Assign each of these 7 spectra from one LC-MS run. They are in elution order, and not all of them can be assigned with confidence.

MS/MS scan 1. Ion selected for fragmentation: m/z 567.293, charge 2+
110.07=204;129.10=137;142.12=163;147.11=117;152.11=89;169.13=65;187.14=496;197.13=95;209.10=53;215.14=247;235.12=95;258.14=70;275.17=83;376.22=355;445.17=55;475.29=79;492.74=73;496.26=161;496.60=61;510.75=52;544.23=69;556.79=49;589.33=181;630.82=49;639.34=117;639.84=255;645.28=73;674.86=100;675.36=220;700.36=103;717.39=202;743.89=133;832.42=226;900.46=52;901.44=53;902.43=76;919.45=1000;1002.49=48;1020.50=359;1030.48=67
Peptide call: LTSDQNVTQK
Estimated confidence: 0.99
Mods: none | Theoretical neutral mass: 1132.5724 Da | Precursor neutral mass: 1132.571 Da | Specificity: one end was not made by the enzyme | Order not fixed by the main ion series: none
Marked peaks: 129.10 is y1-H2O | 147.11 is y1 | 187.14 is a2 | 197.13 is b2-H2O | 215.14 is b2 | 258.14 is y2-NH3 | 275.17 is y2 | 376.22 is y3 | 445.17 is int(SDQN) | 475.29 is y4 | 510.75 is y9++ | 589.33 is y5 | 700.36 is y6-NH3 | 717.39 is y6 | 832.42 is y7 | 901.44 is y8-H2O | 902.43 is y8-NH3 | 919.45 is y8 | 1002.49 is y9-H2O | 1020.50 is y9

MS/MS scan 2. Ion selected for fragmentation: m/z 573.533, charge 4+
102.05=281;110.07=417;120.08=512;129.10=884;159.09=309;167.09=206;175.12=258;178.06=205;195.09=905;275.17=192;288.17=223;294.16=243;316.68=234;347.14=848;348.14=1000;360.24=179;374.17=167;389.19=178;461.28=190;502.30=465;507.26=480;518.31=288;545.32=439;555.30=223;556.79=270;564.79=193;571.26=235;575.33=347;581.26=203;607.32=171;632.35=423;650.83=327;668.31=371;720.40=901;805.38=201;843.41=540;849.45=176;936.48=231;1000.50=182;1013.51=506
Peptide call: GHVNYPHWSTVGLN[-17.0265]GGGGGTGKR
Estimated confidence: 0.70
Precursor neutral mass: 2290.103 Da
Marked peaks: 110.07 is Imm-H | 159.09 is Imm-W | 167.09 is a2 | 175.12 is y1 | 195.09 is b2 | 288.17 is y6++ | 294.16 is b3 | 316.68 is y7++ | 461.28 is y4 | 507.26 is y12++ | 518.31 is y5 | 556.79 is y13++ | 571.26 is b5 | 575.33 is y6 | 581.26 is b10-H2O++ | 607.32 is y14++ | 632.35 is y7 | 650.83 is y15++ | 668.31 is b6 | 805.38 is b7 | 843.41 is y10 | 1013.51 is y12

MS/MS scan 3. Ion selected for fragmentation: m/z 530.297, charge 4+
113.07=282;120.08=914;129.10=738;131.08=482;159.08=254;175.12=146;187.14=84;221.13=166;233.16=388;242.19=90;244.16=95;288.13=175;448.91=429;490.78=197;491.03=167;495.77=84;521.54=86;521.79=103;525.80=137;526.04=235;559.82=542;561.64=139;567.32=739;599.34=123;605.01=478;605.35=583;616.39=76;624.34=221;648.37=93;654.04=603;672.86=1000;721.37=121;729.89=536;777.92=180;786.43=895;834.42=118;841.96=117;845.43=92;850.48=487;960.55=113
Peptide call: GTFIKLNPEKRPGC[+71.0371]FLAR
Estimated confidence: 0.65
Precursor neutral mass: 2117.159 Da
Marked peaks: 120.08 is Imm-F | 131.08 is a2 | 159.08 is b2 | 175.12 is y1 | 242.19 is int(IK) | 288.13 is b3-H2O | 448.91 is y11+++ | 490.78 is y16++++ | 491.03 is y16++++ isotope | 495.77 is y8++ | 525.80 is p-H2O++++ | 526.04 is p-NH3++++ | 559.82 is y9++ | 567.32 is y14+++ | 605.01 is y15+++ | 605.35 is y15+++ isotope | 624.34 is y10++ | 654.04 is y16+++ | 672.86 is y11++ | 721.37 is y12-NH3++ | 729.89 is y12++ | 777.92 is y13-NH3++ | 786.43 is y13++ | 834.42 is y7 | 841.96 is y14-NH3++ | 850.48 is y14++

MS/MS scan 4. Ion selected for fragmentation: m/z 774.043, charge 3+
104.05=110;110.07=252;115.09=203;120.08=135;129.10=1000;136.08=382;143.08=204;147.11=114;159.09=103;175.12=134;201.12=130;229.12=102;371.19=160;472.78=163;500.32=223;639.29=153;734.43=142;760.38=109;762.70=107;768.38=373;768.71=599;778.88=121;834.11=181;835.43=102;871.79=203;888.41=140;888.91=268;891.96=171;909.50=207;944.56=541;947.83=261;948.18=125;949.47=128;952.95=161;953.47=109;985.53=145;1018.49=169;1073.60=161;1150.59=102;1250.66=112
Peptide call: GNIMKFTEGGFRDWGYDVAR via the M+1 peak
Estimated confidence: 0.55
Precursor neutral mass: 2319.107 Da (M+1 peak)
Marked peaks: 104.05 is Imm-M | 120.08 is Imm-F | 136.08 is Imm-Y | 159.09 is Imm-W | 175.12 is y1 | 888.41 is y15++ | 888.91 is y15++ isotope

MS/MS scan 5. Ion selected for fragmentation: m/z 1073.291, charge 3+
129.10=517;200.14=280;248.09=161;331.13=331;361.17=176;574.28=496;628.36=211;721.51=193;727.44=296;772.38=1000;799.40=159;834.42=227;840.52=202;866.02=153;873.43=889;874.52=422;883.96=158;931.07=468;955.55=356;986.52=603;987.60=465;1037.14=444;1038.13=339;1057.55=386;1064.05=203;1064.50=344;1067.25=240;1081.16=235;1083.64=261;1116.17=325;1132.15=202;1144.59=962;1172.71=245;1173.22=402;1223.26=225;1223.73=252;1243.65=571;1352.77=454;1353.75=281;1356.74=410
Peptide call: AKISLDVLDKPATPGKLILVSAITPTPSGEGK via the M+1 peak
Estimated confidence: 0.99
Mods: none | Theoretical neutral mass: 3215.8381 Da | Precursor neutral mass: 3216.851 Da (M+1 peak) | Order not fixed by the main ion series: A1-K2, I3-D6, P11-T13, P14-L17, P25-T26, P27-K32
Marked peaks: 129.10 is y1-H2O | 200.14 is b2 | 331.13 is int(SGEG) | 574.28 is y6 | 628.36 is b6 | 727.44 is b7 | 772.38 is y8 | 840.52 is b8 | 873.43 is y9 | 874.52 is b17++ | 931.07 is b18++ | 955.55 is b9 | 986.52 is y10 | 987.60 is b19++ | 1037.14 is b20++ | 1057.55 is y11 | 1083.64 is b10 | 1116.17 is b22++ | 1144.59 is y12 | 1172.71 is b23++ | 1173.22 is b23++ isotope | 1243.65 is y13 | 1352.77 is b13 | 1356.74 is y14

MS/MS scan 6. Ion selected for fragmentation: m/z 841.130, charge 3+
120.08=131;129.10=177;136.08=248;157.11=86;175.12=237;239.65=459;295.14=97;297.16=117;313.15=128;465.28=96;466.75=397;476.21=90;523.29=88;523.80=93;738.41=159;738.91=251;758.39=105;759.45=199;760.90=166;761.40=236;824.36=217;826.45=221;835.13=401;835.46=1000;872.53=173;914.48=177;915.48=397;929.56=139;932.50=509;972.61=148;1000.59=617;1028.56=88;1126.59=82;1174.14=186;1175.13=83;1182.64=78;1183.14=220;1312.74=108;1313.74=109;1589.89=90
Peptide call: RLGFTLAIGAPTNYLPLEDFRR via the M+1 peak
Estimated confidence: 0.85
Mods: none | Theoretical neutral mass: 2519.3649 Da | Precursor neutral mass: 2520.368 Da (M+1 peak) | Order not fixed by the main ion series: L2-A7, P11-N13, P16-E18, F20-R21
Marked peaks: 120.08 is Imm-F | 136.08 is Imm-Y | 157.11 is y1-H2O | 175.12 is y1 | 239.65 is y3++ | 295.14 is int(PTN-H2O) | 297.16 is y4++ | 313.15 is int(PTN) | 465.28 is b9++ | 466.75 is y7++ | 476.21 is int(PTNY) | 523.29 is y8++ | 523.80 is y8++ isotope | 738.41 is b14++ | 738.91 is b14++ isotope | 758.39 is int(PLEDFR) | 759.45 is b7 | 760.90 is y12++ | 761.40 is y12++ isotope | 872.53 is b8 | 914.48 is y7-H2O | 915.48 is y7-NH3 | 929.56 is b9 | 932.50 is y7 | 972.61 is a10 | 1000.59 is b10 | 1028.56 is y8-NH3 | 1182.64 is y21++ | 1183.14 is y21++ isotope | 1312.74 is b13 | 1313.74 is b13 isotope

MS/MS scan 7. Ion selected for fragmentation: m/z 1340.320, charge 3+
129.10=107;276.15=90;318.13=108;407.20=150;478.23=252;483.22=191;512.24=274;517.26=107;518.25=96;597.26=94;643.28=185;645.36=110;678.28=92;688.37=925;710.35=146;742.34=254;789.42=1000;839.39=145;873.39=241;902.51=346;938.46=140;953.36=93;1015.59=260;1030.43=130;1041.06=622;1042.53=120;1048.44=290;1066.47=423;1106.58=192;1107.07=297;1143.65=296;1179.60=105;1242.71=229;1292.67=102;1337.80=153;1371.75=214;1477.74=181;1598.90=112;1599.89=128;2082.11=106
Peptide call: TTDVTGCC[+71.0371]TLPEGVEMVMPGDNVNLEVQLITPIAMEK
Estimated confidence: 0.75
Precursor neutral mass: 4017.938 Da
Marked peaks: 129.10 is y1-H2O | 276.15 is y2 | 318.13 is b3 | 407.20 is y3 | 478.23 is y4 | 483.22 is int(PGDNV) | 512.24 is int(PEGVE) | 518.25 is b5 | 643.28 is int(PEGVEM) | 678.28 is b7 | 688.37 is y6 | 789.42 is y7 | 902.51 is y8 | 953.36 is b9 | 1015.59 is y9 | 1041.06 is y19++ | 1048.44 is b10-H2O | 1066.47 is b10 | 1106.58 is y20++ | 1107.07 is y20++ isotope | 1143.65 is y10 | 1242.71 is y11 | 1371.75 is y12 | 1598.90 is y14 | 1599.89 is y14 isotope

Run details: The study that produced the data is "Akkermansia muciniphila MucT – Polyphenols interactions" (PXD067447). Species of origin: Akkermansia muciniphila ATCC BAA-835. Sample details: strain: MucT (ATCC BAA-835); material: cells; medium: basal medium; treatment: vehicle control; time: 21 h. The sample was digested using trypsin. Acquisition: HCD on Orbitrap Exploris 480.